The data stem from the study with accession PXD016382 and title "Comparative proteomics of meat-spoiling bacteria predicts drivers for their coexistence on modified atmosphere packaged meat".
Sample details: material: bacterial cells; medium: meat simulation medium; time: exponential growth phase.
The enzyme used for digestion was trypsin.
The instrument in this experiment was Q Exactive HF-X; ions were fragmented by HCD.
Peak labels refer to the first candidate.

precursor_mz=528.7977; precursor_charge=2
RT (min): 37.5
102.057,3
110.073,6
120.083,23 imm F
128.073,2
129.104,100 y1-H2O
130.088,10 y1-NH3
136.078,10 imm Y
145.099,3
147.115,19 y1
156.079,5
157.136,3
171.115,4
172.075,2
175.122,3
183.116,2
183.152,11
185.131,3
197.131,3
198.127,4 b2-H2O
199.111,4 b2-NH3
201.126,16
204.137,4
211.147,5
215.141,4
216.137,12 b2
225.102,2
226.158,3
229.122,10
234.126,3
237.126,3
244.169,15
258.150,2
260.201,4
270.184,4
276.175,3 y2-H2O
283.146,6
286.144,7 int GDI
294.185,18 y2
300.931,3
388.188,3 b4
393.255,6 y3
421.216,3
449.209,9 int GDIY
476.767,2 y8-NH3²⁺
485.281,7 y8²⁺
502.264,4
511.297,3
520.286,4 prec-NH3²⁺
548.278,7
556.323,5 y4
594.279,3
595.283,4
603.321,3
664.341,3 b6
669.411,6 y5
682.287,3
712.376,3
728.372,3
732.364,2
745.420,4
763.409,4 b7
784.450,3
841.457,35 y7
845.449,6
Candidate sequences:
1) SKGDIYVFK (99%)
Calculated mass: 1055.5651 Da
Bonds covered: 7 of 8
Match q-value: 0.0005
Neutral mass: 1055.581 Da
Order taken from the database: G3-D4